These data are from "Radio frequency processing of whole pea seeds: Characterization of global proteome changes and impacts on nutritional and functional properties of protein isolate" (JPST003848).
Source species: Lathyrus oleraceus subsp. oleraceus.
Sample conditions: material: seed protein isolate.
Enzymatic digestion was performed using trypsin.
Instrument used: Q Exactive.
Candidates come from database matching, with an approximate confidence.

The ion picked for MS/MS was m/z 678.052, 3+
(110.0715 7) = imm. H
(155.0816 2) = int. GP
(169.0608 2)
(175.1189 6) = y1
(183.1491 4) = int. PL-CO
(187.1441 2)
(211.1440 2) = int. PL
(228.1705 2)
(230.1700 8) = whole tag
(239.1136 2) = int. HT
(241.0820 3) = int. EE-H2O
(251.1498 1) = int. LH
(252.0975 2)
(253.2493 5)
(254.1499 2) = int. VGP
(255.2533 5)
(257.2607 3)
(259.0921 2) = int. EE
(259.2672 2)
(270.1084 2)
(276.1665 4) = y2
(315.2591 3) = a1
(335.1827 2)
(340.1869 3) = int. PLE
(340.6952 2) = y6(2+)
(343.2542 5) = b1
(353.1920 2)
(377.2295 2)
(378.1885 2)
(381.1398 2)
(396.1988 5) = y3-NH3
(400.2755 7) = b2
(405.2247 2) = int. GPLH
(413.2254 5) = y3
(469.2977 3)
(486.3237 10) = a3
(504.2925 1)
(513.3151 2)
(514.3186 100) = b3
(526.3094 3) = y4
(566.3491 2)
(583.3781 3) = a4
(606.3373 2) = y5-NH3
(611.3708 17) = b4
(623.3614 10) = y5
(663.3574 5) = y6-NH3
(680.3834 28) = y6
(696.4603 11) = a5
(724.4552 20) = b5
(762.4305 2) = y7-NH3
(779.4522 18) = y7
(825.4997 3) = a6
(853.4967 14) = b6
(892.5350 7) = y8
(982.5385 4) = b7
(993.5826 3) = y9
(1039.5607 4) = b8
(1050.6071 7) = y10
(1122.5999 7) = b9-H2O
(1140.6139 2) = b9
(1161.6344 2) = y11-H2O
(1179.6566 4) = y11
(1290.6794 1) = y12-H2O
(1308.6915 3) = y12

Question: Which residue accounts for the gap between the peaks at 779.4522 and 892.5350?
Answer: Gap 113.0828: leucine or isoleucine (L/I), residue mass 113.0841.

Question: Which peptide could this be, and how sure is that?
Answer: [TMT6plex]-IGNPLEEGTLVGPLHTR
Conf.: 0.99

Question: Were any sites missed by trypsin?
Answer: No missed cleavages.

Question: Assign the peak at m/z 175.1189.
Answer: For m/z 175.1189, the assignment is y1: the last residue (R), charge 1+.

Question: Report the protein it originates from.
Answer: Aldehyde dehydrogenase family 7 member A1 (P25795, Pisum sativum), residues 329 to 345; it is shared, with other genes numbering 1.

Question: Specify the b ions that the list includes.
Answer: b1, b2, b3, b4, b5, b6, b7, b8 and b9.